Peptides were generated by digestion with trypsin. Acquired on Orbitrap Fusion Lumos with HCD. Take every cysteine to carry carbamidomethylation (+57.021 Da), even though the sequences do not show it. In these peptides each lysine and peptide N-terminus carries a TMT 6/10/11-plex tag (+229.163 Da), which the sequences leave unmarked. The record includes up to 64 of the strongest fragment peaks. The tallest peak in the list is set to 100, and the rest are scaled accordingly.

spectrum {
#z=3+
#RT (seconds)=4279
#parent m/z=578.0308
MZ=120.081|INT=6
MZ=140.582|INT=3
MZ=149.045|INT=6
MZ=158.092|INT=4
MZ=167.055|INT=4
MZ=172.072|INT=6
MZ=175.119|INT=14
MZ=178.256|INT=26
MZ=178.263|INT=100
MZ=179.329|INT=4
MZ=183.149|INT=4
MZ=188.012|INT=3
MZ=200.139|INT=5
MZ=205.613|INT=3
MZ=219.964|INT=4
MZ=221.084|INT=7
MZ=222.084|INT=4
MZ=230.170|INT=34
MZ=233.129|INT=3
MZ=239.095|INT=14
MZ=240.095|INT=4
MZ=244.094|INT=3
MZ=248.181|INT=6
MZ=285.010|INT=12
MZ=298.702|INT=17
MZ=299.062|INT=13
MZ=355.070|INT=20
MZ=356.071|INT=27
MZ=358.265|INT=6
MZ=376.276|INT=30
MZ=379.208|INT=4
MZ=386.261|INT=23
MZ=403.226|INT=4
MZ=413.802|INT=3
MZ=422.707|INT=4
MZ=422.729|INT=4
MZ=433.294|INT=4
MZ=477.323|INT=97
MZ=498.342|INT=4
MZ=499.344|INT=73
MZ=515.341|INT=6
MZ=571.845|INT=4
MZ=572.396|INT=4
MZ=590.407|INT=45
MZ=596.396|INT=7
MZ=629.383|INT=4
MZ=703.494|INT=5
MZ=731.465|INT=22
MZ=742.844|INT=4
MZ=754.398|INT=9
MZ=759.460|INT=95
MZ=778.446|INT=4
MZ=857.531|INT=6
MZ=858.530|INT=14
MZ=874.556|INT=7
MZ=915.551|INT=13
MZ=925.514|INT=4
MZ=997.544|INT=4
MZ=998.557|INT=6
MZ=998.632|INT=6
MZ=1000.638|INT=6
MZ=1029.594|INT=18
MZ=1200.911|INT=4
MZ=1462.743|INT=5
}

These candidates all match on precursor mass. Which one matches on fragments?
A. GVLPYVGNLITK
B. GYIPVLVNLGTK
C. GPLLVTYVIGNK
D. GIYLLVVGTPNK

Pick A, GVLPYVGNLITK. Matched b and y fragment ions: 12 for A, 3 for B, 1 for C and 1 for D.

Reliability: confident, 99%
Peak identities:
mz,ion
376.276,y1+
477.323,y2+
590.407,y3+
703.494,y4+
874.556,y6+
386.261,b2+
499.344,b3+
596.396,b4+
759.460,b5+
858.530,b6+
915.551,b7+
1029.594,b8+
572.396,y3-H2O+
857.531,y6-NH3+
358.265,a2+
731.465,a5+
172.072,internal GN
230.170,whole tag